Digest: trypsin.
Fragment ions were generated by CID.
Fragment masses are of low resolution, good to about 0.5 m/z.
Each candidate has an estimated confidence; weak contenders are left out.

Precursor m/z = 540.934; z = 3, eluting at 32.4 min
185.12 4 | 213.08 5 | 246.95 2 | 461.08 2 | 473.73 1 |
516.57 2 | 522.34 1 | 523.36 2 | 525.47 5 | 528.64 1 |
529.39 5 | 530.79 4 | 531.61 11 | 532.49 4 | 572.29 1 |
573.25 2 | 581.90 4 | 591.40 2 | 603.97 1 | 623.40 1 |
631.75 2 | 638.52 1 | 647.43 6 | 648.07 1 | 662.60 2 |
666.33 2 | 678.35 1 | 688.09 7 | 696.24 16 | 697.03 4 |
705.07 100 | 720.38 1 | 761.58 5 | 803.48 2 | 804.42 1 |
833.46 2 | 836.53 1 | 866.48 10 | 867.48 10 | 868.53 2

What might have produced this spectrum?
VIDMLEKNSNDNTK
Probability correct: 99%

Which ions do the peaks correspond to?
185.12 is a2, 213.08 is b2, 525.47 is y9 2+, 581.90 is y10 2+, 647.43 is y11 2+, 696.24 is y12-H2O 2+ or y12-NH3 2+, 705.07 is y12 2+, 761.58 is y13 2+

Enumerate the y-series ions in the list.
y9, y10, y11, y12 and y13.

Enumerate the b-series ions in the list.
b2.

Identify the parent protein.
methylmalonyl-CoA mutase (A0A8W8MDF6), residues 730 to 743 (other genes whose proteins hold it: 3).

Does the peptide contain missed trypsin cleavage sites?
Missed after K7; count 1.